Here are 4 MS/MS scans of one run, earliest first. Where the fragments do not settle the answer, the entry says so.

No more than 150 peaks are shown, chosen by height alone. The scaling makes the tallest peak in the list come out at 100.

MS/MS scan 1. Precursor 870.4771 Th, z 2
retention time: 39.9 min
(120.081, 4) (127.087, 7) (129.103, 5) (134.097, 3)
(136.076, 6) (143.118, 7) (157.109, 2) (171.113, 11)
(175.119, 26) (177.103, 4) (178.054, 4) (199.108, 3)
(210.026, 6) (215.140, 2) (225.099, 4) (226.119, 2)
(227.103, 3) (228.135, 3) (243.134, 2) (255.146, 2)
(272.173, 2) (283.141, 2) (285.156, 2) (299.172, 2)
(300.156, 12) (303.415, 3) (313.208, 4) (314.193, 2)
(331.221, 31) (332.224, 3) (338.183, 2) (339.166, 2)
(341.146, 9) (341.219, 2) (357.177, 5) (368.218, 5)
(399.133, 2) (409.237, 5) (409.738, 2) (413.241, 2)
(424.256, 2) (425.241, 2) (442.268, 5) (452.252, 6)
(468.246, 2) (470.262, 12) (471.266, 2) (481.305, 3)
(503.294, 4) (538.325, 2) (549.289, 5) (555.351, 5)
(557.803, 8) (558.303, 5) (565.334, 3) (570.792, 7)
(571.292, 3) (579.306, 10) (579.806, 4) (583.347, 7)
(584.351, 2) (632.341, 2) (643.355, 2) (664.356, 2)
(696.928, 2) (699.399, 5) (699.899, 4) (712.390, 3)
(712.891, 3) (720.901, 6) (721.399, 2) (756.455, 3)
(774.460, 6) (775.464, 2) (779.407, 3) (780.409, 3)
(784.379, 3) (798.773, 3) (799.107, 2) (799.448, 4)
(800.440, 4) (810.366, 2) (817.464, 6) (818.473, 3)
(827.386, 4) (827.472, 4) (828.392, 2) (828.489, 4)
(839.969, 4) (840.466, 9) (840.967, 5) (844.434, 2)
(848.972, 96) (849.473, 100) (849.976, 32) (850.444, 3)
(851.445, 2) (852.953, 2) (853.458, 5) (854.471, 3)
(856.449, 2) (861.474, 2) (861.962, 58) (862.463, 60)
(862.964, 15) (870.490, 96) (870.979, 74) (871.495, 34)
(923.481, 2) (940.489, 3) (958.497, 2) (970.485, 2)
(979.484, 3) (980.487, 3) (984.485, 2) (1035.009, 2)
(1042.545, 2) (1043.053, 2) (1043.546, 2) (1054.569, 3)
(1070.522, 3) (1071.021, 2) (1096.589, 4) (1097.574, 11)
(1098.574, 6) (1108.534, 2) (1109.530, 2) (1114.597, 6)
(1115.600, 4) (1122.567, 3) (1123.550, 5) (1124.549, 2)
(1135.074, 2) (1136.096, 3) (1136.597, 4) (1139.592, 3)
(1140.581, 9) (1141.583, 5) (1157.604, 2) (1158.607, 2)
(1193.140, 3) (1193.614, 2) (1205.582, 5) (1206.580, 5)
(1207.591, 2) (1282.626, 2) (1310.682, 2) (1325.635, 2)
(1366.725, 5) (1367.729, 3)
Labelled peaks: y1 +R (175.119), y2 +R (331.221), y6 (817.464), y10 (1157.604), y10^2+ (579.306), y12^2+ +GL (664.356), y13^2+ +L (720.901), b2 +GL (171.113), b3 +E (300.156), b4 +L (413.241), b5 +G (470.262), b6 +L (583.347), b10 (923.481), y1-H2O (157.109), y2-H2O (313.208), y2-NH3 (314.193), y6-H2O (799.448), y6-NH3 (800.440), y9-H2O (1042.545), y10-H2O (1139.592), y10-NH3 (1140.581), y10-NH3^2+ (570.792), y12-NH3 (1310.682), y13-NH3^2+ (712.390), b5-H2O (452.252), b6-H2O (565.334), a2 (143.118), a5 (442.268), a6 (555.351), p-H2O^2+ (861.474), p-NH3^2+ (861.962), int PGA (226.119), int PGAD (341.146), y2 13C (332.224), b5 13C (471.266), y10-NH3^2+ 13C (571.292), y10^2+ 13C (579.806), b6 13C (584.351), y13-NH3^2+ 13C (712.891), y13^2+ 13C (721.399), y6 13C (818.473), p-NH3^2+ 13C (862.463), p-NH3^2+ 13C2 (862.964), y9-H2O 13C (1043.546), y10-NH3 13C (1141.583), y10 13C (1158.607)
Suggested sequence: GLELGLPGADSIK(+43.01)DRR
Reliability: 85%
Not ruled out: none
Protein match: Putative agmatinase 2 (speB, A0A0S4KUT0)
Order not shown by the fragments: G1-L2, P7-D10, S11-D14

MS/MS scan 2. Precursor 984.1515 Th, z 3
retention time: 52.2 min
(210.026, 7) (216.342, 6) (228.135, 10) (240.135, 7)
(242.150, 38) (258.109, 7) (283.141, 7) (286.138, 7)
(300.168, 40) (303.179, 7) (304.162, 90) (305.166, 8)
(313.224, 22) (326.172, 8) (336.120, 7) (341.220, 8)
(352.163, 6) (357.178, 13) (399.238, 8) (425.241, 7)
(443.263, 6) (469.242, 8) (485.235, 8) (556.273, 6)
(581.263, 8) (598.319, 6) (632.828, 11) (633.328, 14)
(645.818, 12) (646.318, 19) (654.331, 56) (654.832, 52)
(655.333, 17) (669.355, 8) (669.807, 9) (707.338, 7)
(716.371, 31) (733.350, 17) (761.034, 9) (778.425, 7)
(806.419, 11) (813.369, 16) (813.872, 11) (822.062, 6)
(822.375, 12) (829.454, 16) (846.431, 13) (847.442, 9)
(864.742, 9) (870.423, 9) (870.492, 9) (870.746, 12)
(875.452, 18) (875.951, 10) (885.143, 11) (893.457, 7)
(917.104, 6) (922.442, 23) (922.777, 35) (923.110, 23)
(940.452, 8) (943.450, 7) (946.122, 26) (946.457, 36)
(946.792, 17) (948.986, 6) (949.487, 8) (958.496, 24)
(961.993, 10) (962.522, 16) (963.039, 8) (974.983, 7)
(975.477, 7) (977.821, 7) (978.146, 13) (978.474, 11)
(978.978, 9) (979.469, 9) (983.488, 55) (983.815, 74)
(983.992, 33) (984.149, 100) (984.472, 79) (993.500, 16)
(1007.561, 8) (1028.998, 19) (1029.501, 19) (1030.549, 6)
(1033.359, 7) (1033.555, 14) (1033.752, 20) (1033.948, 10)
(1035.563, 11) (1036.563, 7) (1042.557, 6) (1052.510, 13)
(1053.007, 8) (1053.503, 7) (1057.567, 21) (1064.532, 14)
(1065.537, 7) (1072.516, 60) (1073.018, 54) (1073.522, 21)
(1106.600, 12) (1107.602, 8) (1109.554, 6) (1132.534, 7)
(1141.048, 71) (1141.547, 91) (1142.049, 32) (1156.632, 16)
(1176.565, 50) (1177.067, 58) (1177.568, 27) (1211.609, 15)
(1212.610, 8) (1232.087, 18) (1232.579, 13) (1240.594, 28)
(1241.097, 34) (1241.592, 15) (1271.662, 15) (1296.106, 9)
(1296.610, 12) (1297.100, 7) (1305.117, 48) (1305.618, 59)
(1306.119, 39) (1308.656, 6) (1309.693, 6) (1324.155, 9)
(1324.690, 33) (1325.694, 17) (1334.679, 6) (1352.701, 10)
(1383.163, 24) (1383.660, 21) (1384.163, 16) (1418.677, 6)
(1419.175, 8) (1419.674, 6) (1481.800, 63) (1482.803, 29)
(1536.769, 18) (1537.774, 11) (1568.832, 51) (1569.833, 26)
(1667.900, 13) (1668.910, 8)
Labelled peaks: y2 +ER (304.162), y5 +VQD (646.318), y6 +S (733.350), y7 +I (846.431), y8 +F (993.500), y9 +A (1064.532), y10 +F (1211.609), y11 +I (1324.690), y13 +PD (1536.769), y15^2+ +GR (875.452), y16^2+ +F (948.986), y17^2+ +C(+57.02) (1028.998), y18^2+ +S (1072.516), y19^2+ +H (1141.048), y20^2+ +A (1176.565), y21^2+ +Q (1240.594), y22^2+ +E (1305.117), y24^2+ +GV (1383.163), y24^3+ (922.442), y25^2+ +A (1418.677), y25^3+ (946.122), b3 +IAG (242.150), b4 +V (341.220), b6 +EQ (598.319), b7 +A (669.355), b8 +H (806.419), b9 +S (893.457), b13^2+ (707.338), b17^2+ (943.450), b19^2+ +AF (1052.510), y11-NH3^2+ (654.331), y19-NH3^2+ (1132.534), y21-NH3^2+ (1232.087), y22-H2O^2+ (1296.106), a4 (313.224), a8 (778.425), p-H2O^3+ (977.821), p^3+ (983.815), int VQ (228.135), int EQ (258.109), int GVE (286.138), int PDI (326.172), int VEQ (357.178), y2 13C (305.166), y11-NH3^2+ 13C (654.832), y11-NH3^2+ 13C2 (655.333), y7 13C (847.442), y15^2+ 13C (875.951), y24^3+ 13C (922.777), y24^3+ 13C2 (923.110), y25^3+ 13C (946.457), y25^3+ 13C2 (946.792), y16^2+ 13C (949.487), p^3+ 13C (984.149), y17^2+ 13C (1029.501), b19^2+ 13C (1053.007), b19^2+ 13C2 (1053.503), y9 13C (1065.537), y18^2+ 13C (1073.018), y18^2+ 13C2 (1073.522), y19^2+ 13C (1141.547), y19^2+ 13C2 (1142.049), y20^2+ 13C (1177.067), y20^2+ 13C2 (1177.568), y10 13C (1212.610), y21-NH3^2+ 13C (1232.579), y21^2+ 13C (1241.097), y21^2+ 13C2 (1241.592), y22-H2O^2+ 13C (1296.610), y22^2+ 13C (1305.618), y22^2+ 13C2 (1306.119), y11 13C (1325.694), y24^2+ 13C (1383.660), y24^2+ 13C2 (1384.163), y25^2+ 13C (1419.175), y25^2+ 13C2 (1419.674), y13 13C (1537.774)
Suggested sequence: IAGVEQAHSC(+57.02)FGRPDIFAFISVQDER at M+1
Reliability: 99%
Not ruled out: none
Protein match: Putative Regulator protein, AsnC family (NITINOP_2106, A0A0S4KX35)
Order not shown by the fragments: G12-R13, P14-D15, V22-D24, E25-R26

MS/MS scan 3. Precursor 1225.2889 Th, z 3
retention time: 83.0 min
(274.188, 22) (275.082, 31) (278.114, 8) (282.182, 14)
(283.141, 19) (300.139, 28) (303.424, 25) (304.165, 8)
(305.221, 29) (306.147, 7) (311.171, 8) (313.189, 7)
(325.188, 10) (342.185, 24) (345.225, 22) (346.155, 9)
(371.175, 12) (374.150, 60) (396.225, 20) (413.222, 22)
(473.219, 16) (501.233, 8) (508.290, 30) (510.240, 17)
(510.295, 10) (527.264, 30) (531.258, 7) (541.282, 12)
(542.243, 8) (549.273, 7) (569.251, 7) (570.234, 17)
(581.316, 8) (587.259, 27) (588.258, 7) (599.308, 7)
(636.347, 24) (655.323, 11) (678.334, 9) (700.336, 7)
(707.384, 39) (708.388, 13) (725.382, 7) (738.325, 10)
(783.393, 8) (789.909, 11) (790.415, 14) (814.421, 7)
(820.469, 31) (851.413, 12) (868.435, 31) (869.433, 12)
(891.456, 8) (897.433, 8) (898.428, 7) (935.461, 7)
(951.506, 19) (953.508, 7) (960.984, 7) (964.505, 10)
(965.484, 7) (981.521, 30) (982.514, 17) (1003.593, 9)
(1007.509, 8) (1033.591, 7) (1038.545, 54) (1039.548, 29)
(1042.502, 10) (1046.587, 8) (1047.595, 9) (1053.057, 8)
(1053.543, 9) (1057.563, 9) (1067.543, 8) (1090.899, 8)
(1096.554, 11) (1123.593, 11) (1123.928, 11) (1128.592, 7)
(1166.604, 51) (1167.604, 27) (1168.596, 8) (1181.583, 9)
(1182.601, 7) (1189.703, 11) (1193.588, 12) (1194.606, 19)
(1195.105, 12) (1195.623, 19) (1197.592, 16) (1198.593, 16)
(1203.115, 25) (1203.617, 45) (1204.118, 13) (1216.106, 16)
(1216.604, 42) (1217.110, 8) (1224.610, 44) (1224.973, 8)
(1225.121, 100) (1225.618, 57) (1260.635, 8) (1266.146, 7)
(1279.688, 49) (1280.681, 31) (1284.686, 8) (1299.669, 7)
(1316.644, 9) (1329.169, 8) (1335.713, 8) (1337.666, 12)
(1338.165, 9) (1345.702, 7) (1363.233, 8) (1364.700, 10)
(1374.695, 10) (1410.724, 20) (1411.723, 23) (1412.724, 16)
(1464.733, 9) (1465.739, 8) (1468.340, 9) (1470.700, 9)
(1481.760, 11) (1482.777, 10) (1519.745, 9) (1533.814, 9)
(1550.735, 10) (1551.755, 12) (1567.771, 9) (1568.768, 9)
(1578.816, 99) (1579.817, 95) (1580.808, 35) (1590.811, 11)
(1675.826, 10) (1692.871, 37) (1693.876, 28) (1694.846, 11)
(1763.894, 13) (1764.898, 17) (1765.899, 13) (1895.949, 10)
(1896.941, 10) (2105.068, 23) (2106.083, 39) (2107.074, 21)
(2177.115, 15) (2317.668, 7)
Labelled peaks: y2 +VR (274.188), y3 +A (345.225), y4 +Y (508.290), y5 +Q (636.347), y6 +A (707.384), y7 +L (820.469), y8 +M (951.506), y9 +S (1038.545), y10 +Q (1166.604), y11 +L (1279.688), y12 +M (1410.724), y13 +A (1481.760), y14 +P (1578.816), y14^2+ (789.909), y15 +N (1692.871), y16 +A (1763.894), y19 +PLM (2105.068), b2 +C(+57.02)N (275.082), b3 +V (374.150), b4 +V (473.219), b5 +N (587.259), b8 +PAL (868.435), b9 +I (981.521), b10 +D (1096.554), b11 +T (1197.592), b15 (1567.771), y13-NH3 (1464.733), y15-NH3 (1675.826), b5-H2O (569.251), b5-NH3 (570.234), b7-NH3 (738.325), b8-NH3 (851.413), b9-NH3 (964.505), b15-NH3 (1550.735), a3 (346.155), p^3+ (1224.610), int PAL (282.182), int NPA (283.141), int PMA (300.139), int VNP (311.171), int NVV (313.189), int PLM (342.185), int PMAA (371.175), int NPAL (396.225), int APLM (413.222), int PALID (510.295), int PLMAN (527.264), int PAMLQ (541.282), int PMAAPL (581.316), b5 13C (588.258), y6 13C (708.388), y14^2+ 13C (790.415), b8 13C (869.433), y9 13C (1039.548), y10 13C (1167.604), b11 13C (1198.593), y11 13C (1280.681), y12 13C (1411.723), y12 13C2 (1412.724), y13-NH3 13C (1465.739), b15 13C (1568.768), y14 13C (1579.817), y14 13C2 (1580.808), y15 13C (1693.876), y16 13C (1764.898), y16 13C2 (1765.899), y19 13C (2106.083), y19 13C2 (2107.074)
Suggested sequence: C(+57.02)NVVNPALIDTPMAAPLMANPAMLQSMLAQYAVR at M+2
Reliability: 99%
Not ruled out: none
Protein match: 2-(R)-hydroxypropyl-CoM dehydrogenase (xecD, A0A0S4KPC8)
Order not shown by the fragments: C1-N2, P6-L8, P12-A15, P16-M18, V33-R34

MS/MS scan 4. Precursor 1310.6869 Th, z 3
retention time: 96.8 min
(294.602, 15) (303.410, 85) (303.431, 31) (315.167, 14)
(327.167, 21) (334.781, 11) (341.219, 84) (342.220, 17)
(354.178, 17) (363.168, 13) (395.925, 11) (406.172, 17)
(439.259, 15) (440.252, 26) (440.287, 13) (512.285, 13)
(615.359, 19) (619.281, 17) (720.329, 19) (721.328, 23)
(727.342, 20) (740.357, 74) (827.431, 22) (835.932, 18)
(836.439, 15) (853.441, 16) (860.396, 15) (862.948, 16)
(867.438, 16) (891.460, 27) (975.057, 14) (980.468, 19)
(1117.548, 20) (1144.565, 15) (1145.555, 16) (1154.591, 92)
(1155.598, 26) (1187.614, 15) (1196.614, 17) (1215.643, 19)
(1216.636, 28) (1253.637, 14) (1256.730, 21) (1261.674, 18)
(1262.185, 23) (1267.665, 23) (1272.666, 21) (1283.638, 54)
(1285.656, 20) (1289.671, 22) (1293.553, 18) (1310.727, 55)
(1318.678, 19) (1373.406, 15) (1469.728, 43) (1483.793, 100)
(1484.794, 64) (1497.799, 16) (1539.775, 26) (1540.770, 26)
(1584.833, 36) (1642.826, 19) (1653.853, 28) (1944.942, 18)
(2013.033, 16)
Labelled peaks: y6 (615.359), y12 (1154.591), y13 +E (1283.638), y15 +SV (1469.728), y17 +IA (1653.853), y17^2+ (827.431), b3 +(+27.99)-VQA (327.167), b4 +L (440.252), b7 +DNA (740.357), b8 +L (853.441), b14 (1539.775), y25-NH3^2+ (1187.614), int NVT (315.167), int LNI (341.219), int LNI 13C (342.220), y12 13C (1155.598), b14 13C (1540.770)
Suggested sequence: (+27.99)-VQALDNALMSQLNIPANVTGVVIASVEPGGQAEAAGLQR
Reliability: 40%
Not ruled out: none

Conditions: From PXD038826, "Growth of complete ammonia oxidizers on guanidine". The biological source of the sample is Candidatus Nitrospira inopinata. Proteomics of the comammox bacterium Nitrospira inopinata grown on guanidine or ammonium as sole substrate. The design compares protein expression between the two substrate treatments, with replicate cultures. The digesting enzyme was trypsin. Instrument and fragmentation method: Q Exactive HF, HCD.